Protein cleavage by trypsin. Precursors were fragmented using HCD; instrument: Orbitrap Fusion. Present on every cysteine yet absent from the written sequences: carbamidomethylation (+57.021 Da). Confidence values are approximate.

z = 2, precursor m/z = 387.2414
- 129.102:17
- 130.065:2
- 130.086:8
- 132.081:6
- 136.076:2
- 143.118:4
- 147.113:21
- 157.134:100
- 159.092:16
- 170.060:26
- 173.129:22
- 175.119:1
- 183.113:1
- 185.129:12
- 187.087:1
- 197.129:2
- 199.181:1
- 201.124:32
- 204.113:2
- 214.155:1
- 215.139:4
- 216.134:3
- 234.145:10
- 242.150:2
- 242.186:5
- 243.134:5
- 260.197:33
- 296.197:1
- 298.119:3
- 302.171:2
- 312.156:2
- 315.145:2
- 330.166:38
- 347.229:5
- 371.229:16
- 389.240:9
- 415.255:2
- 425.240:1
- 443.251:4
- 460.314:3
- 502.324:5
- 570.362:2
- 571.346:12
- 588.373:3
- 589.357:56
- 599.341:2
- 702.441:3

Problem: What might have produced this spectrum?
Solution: AISLELK [high]

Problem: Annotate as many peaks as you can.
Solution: {"y1": 147.113, "y2": 260.197, "y3": 389.240, "y4": 502.324, "y5": 589.357, "y6": 702.441, "b2": 185.129, "y1-H2O": 129.102, "y1-NH3": 130.086, "y2-H2O": 242.186, "y3-H2O": 371.229, "y5-H2O": 571.346, "a2": 157.134, "internal IS-CO": 173.129, "internal IS-H2O": 183.113, "internal IS": 201.124, "internal LE-CO": 215.139, "internal LE": 243.134, "internal SLE-H2O": 312.156, "internal SLE": 330.166, "internal ISLE": 443.251}

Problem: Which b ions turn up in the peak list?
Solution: b2.

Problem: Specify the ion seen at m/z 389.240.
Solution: The signal at m/z 389.240 is annotated y3: the last 3 residues (ELK), charge 1+.

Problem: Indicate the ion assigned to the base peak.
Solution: That's a2 at m/z 157.134, in other words the first 2 residues (AI), charge 1+, minus CO.